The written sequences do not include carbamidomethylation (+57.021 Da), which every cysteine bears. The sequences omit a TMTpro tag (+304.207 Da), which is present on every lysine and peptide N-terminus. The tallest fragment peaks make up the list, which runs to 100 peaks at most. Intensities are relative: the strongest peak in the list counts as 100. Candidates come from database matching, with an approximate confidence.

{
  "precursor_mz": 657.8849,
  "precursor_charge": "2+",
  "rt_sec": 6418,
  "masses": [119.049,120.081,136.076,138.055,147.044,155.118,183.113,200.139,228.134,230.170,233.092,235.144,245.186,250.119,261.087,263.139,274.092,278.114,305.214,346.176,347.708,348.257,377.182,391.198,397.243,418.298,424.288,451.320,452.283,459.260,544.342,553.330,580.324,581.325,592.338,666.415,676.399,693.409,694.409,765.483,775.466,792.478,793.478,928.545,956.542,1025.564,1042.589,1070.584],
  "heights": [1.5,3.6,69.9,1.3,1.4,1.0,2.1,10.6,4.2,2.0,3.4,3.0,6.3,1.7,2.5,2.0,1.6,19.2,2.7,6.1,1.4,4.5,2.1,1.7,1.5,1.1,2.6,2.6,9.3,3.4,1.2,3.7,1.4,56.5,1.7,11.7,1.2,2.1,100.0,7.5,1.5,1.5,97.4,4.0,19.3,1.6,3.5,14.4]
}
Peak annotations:
y(2)+ +LL 245.186
b(1)+ +F 452.283
b(2)+ +E 581.325
b(3)+ +I 694.409
b(4)+ +V 793.478
b(5)+ +Y 956.542
b(6)+ +N 1070.584
b(3)-H2O+ 676.399
b(4)-H2O+ 775.466
a(1)+ 424.288
a(2)+ 553.330
a(3)+ 666.415
a(4)+ 765.483
a(5)+ 928.545
a(6)+ 1042.589
internal-NL-CO 200.139
internal-NL 228.134
internal-VY-CO 235.144
internal-YN-CO 250.119
internal-VY 263.139
internal-YN 278.114
internal-VYN 377.182
internal-YNL 391.198
immonium F 120.081
immonium Y 136.076
cleaved tag 305.214
Candidate: FEIVYNLL 99%
Monoisotopic mass: 1313.7556 Da
Error: -0.3 ppm
Bond coverage: 6 of 7
Peptide ends: one end was not made by the enzyme

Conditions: Sample origin: Rattus norvegicus. Recorded for this sample: material: hippocampus; time: young adult (8 weeks old at start); tmt mix: ethanol gavage and water gavage rats; fraction: 14. Enzyme: trypsin. The measurements were made on Q Exactive HF.